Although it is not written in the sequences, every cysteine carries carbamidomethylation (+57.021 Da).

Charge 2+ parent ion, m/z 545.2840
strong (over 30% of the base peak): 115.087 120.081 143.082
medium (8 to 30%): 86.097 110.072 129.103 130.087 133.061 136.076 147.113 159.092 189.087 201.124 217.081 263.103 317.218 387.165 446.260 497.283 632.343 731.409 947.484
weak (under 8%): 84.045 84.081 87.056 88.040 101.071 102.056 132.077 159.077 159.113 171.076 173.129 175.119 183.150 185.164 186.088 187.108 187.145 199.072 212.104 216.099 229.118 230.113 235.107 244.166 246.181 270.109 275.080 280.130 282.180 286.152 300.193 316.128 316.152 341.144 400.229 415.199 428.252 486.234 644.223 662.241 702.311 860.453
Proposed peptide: AASEVWEAVK
Probability correct: 99%
Alternatives: none found
PTMs: none
Molecular formula: C49H76N12O16
Error: +3.0 ppm
Bond coverage: 8 of 9
Taxon: Caenorhabditis elegans
Stretches of unproven order: none
Assignments:
147.113  y1
246.181  y2
317.218  y3
446.260  y4
632.343  y5
731.409  y6
860.453  y7
947.484  y8
143.082  b2
230.113  b3
129.103  y1-H2O
130.087  y1-NH3
300.193  y3-NH3
428.252  y4-H2O
212.104  b3-H2O
341.144  b4-H2O
115.087  a2
316.152  SEV internal
387.165  WEA internal
415.199  EVW internal
486.234  VWEA internal
84.045  immonium E-H2O
84.081  immonium K-NH3
102.056  immonium E
159.092  immonium W

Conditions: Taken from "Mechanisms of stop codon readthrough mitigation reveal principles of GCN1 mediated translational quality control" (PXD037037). The study's record names Caenorhabditis elegans and Homo sapiens. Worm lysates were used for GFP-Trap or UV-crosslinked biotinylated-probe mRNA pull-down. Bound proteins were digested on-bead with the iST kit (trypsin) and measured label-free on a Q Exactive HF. The peptides result from digestion with trypsin. The fragmentation method was HCD, and the measurements were made on Q Exactive HF.